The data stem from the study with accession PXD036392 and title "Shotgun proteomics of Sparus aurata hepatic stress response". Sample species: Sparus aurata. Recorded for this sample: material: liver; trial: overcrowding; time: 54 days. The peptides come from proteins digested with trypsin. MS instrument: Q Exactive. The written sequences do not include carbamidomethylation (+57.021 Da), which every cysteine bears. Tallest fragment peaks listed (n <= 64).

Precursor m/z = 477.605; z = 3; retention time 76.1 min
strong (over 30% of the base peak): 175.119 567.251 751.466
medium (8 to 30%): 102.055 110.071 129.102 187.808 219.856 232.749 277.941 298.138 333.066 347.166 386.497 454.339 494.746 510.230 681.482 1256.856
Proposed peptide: KLVIPAELGYGDR
How sure: 0.99
Mods: none; Molecular formula: C65H107N17O19; From protein: peptidylprolyl isomerase (FKBP2, A0A671YQ54); Position in protein: 99-111; Protein's organism: Sparus aurata; Precursor neutral mass: 1429.793 Da
Marked peaks:
| m/z | ion |
|---|---|
| 175.119 | y(1) |
| 347.166 | y(3) |
| 510.230 | y(4) |
| 567.251 | y(5) |
| 454.339 | b(4) |
| 751.466 | b(7) |
| 298.138 | int PAE |
| 102.055 | imm(E) |